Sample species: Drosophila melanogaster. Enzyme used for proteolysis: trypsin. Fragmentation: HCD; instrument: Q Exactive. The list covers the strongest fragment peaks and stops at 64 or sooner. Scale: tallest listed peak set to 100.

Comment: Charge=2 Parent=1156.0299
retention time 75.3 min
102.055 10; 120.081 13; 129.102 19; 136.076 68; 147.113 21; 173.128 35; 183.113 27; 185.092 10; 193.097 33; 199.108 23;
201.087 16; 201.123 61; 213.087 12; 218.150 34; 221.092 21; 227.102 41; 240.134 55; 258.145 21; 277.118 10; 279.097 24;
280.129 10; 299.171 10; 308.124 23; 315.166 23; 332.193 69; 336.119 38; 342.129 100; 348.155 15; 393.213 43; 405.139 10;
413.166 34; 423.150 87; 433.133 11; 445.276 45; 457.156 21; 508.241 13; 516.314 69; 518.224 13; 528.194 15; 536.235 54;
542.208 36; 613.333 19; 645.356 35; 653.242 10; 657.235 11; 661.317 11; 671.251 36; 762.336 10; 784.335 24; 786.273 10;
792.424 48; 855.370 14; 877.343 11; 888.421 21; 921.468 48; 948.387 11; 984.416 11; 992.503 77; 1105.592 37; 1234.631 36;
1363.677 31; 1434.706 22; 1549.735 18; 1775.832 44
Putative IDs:
* LSGYDPEDAEELAEFEALNAK	0.99
Elemental formula: C101H151N23O39
Calculated mass: 2310.0540 Da
Precursor mass error: -3.8 ppm
Share of listed intensity explained: 89%
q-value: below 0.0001
Neutral mass: 2310.045 Da
Stretches of unproven order: L1-S2, Y4-D5, P6-E7
Fragment assignments: 102.055 imm(E), 120.081 imm(F), 129.102 y1-18, 136.076 imm(Y), 147.113 y1, 173.128 a2, 183.113 b2-18, 185.092 internal-DP-28, 193.097 internal-GY-28, 199.108 internal-PE-28, 201.087 internal-AE, 201.123 b2, 213.087 internal-DP, 218.150 y2, 221.092 internal-GY, 227.102 internal-PE, 240.134 b3-18, 258.145 b3, 277.118 internal-EF, 279.097 internal-YD, 299.171 internal-ALN, 308.124 internal-SGY, 315.166 y3-17, 332.193 y3, 336.119 internal-GYD, 342.129 internal-DPE, 348.155 internal-AEF, 413.166 internal-PEDA, 423.150 internal-SGYD, 445.276 y4, 457.156 internal-DPED, 508.241 a5, 516.314 y5, 518.224 b5-18, 536.235 b5, 542.208 internal-PEDAE, 645.356 y6, 671.251 internal-PEDAEE, 762.336 b7, 792.424 y7, 888.421 y16^2+, 921.468 y8, 948.387 b9, 992.503 y9, 1105.592 y10, 1234.631 y11, 1363.677 y12, 1434.706 y13, 1549.735 y14, 1775.832 y16